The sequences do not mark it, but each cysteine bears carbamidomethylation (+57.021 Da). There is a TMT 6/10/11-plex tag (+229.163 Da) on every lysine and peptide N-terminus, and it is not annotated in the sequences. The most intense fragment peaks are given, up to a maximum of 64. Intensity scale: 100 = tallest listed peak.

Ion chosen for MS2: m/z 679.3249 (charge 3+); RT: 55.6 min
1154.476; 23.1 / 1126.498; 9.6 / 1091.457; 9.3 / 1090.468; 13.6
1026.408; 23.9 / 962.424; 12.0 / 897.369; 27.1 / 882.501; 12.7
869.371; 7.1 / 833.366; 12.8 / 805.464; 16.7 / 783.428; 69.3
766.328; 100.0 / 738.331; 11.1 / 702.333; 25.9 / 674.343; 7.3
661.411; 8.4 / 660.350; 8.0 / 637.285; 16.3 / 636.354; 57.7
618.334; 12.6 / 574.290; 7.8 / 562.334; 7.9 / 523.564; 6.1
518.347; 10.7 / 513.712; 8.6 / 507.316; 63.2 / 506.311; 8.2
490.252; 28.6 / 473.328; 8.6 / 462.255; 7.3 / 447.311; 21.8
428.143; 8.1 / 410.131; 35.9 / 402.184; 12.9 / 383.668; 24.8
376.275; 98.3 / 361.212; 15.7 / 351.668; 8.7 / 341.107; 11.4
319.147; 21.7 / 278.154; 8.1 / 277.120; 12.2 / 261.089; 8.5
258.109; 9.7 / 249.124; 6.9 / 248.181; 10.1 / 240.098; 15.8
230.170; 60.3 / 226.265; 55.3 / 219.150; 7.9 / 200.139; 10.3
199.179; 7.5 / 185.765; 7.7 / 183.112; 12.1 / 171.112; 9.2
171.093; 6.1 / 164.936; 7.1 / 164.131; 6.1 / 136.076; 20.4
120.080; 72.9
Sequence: MEM(ox)EMEQVFEMK
Certainty: 0.99
Other possibilities: none
Mods: oxidation on M3 | Precursor error: -0.6 ppm | Bonds covered: 11 of 11 | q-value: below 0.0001 | Organism: Homo sapiens | Observed mass: 2034.953 Da | Order not fixed by the main ion series: none
Annotated peaks:
376.275: y1
507.316: y2
636.354: y3
783.428: y4
882.501: y5
361.212: b1
490.252: b2
637.285: b3
766.328: b4
897.369: b5
1026.408: b6
1154.476: b7
702.333: b4-CH4SO
833.366: b5-CH4SO
1090.468: b7-CH4SO
462.255: a2
738.331: a4
869.371: a5
240.098: internal EQ-H2O
249.124: internal FE-CO
258.109: internal EQ
261.089: internal EM
277.120: internal FE
120.080: F immonium
230.170: whole tag

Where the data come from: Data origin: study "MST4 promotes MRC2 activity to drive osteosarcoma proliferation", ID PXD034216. Derived from Homo sapiens. Conditions of this sample: strain: SaOS-2; material: osteosarcoma cells; tmt mix: MST4 overexpression and empty vector control, three replicates each. The peptides come from proteins digested with trypsin. Mass spectrometer Orbitrap Fusion, fragmentation HCD.